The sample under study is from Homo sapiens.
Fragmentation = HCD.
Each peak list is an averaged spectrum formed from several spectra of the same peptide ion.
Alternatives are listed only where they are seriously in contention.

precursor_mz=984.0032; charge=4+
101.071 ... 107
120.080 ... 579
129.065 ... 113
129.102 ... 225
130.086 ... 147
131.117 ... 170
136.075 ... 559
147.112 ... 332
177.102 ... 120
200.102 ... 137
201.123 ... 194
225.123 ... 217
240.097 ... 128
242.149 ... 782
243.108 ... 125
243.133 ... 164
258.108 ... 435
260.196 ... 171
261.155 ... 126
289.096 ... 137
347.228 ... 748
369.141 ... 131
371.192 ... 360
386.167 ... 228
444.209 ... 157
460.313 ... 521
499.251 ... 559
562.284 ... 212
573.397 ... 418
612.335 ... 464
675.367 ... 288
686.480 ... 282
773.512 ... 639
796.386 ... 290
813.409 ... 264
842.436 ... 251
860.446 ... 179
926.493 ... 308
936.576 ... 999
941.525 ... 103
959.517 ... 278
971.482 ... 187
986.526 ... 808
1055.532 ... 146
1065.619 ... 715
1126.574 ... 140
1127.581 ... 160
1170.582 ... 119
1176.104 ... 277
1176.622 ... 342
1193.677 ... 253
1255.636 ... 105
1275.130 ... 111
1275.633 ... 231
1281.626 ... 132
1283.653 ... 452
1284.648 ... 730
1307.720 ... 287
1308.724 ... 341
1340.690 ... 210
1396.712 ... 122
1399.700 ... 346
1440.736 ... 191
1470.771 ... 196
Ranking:
1. IQEQISNLEAQITDVRQEIEC[Carbamidomethyl]QNQEYSLLLSIK [99%]
Modified residues: carbamidomethylation on C21
Formula: C168H278N46O60S
Backbone bonds with an ion: 20 of 32
Species: Homo sapiens
Residues whose order the peaks leave open: I1-Q2, S6-N7, Q11-I12, T13-Q22
Ions assigned: immonium Q at 101.071, y1-H2O at 129.102, y1-NH3 at 130.086, immonium Y at 136.075, y1 at 147.112, internal AQ at 200.102, internal IS at 201.123, b2-NH3 at 225.123, internal QE-H2O at 240.097, b2 at 242.149, internal QN at 243.108, internal LE at 243.133, internal QE at 258.108, y2 at 260.196, internal C[Carbamidomethyl]Q at 289.096, y3 at 347.228, b3 at 371.192, internal QEQ at 386.167, internal SNLE at 444.209, y4 at 460.313, b4 at 499.251, y5 at 573.397, b5 at 612.335, y6 at 686.480, y7 at 773.512, b7-NH3 at 796.386, b7 at 813.409, b8 at 926.493, y8 at 936.576, b9 at 1055.532, y9 at 1065.619, b10 at 1126.574, b10 M+1 at 1127.581, y10 at 1193.677, y21-NH3(2+) at 1275.130, y21-NH3(2+) M+1 at 1275.633, y21(2+) at 1283.653, y11 at 1307.720, y11 M+1 at 1308.724